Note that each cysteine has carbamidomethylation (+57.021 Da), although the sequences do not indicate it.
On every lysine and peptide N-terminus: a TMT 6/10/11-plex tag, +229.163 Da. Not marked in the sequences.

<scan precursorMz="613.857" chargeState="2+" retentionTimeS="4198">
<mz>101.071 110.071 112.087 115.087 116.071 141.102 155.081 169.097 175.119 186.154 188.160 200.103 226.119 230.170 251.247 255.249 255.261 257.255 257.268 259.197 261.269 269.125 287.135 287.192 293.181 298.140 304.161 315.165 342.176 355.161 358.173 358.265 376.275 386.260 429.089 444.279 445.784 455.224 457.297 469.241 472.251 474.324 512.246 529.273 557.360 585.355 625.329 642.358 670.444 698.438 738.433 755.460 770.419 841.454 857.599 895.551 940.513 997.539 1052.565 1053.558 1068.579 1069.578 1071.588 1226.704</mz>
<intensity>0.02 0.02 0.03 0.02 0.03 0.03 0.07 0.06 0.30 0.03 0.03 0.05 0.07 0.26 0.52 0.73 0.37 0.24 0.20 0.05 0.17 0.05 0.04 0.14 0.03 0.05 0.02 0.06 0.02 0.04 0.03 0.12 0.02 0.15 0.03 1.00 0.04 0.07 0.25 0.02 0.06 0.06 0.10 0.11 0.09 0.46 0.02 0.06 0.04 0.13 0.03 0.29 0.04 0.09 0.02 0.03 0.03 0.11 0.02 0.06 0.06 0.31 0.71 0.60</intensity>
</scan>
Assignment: GVAQLGPAER - near certain
Calculated monoisotopic mass: 1225.6982 Da | Bond coverage: 8 of 9 | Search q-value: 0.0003 | Source protein: Eukaryotic translation elongation factor 2b (A0A3Q2DAR4) | Stretches of unproven order: P7-A8
Labelled peaks:
ion	m/z
parent	1226.704
b4	585.355
y1	175.119
b6	755.460
cleaved tag	230.170
b3	457.297
b2	386.260
b1	287.192
b5	698.438
a2	358.265
y5	529.273
y5-NH3	512.246
y8	841.454
a4	557.360
y4-NH3	455.224
int(GPA)	226.119
y6	642.358
y4	472.251
a1	259.197
int(PAE)	298.140
y2-NH3	287.135
a5	670.444
int(GPAE)	355.161
y7	770.419
immonium R-NH3	112.087
b6-NH3	738.433
y9	940.513
y3-NH3	358.173
y2	304.161
immonium Q	101.071
y6-NH3	625.329

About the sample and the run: The sample was taken from Cyprinodon variegatus. The sample: run type: fraction series; material: liver; sex: male; TMT mix: 5 ethinyl estradiol 100 ng/L pools and 5 solvent control (DMSO) pools; time: 7 days exposure. Proteolysis: trypsin. Data were collected on LTQ Orbitrap Elite.